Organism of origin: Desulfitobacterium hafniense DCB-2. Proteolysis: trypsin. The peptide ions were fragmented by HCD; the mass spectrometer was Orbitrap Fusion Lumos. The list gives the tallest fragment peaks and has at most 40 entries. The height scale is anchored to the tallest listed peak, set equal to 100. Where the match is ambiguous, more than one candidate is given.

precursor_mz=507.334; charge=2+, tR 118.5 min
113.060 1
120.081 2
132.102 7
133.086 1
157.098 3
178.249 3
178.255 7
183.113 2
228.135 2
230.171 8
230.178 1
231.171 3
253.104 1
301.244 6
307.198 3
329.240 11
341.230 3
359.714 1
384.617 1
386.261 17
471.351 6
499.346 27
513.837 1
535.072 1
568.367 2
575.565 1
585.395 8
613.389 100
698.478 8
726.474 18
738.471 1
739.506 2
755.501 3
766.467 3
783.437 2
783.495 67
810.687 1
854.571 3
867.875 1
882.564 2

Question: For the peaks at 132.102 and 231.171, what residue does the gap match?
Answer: Taking the difference yields 99.069, in agreement with valine (V), residue mass 99.068.

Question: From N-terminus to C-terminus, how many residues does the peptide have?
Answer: 8 amino acid residues.

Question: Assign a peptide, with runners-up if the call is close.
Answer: (tmt)-VGLNLGVL
Confidence in the match: firm, 99%

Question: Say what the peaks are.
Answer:
ion	m/z
y1	132.10
int(GV)	157.10
int(LN)	228.14
whole tag	230.17
y2	231.17
a1	301.24
b1	329.24
b2	386.26
a3	471.35
b3	499.35
a4	585.40
b4	613.39
a5	698.48
b5	726.47
a6	755.50
b6-NH3	766.47
b6	783.50
a7	854.57
b7	882.56

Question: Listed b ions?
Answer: b1, b2, b3, b4, b5, b6 and b7.

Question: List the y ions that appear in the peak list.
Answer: y1 and y2.

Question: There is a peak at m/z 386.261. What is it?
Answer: The peak at m/z 386.261 belongs to b2, i.e. the first 2 residues (VG), charge 1+.

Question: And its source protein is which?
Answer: Cobalt transport protein (Dhaf_3887, B8FSB5), residues 263 to 270.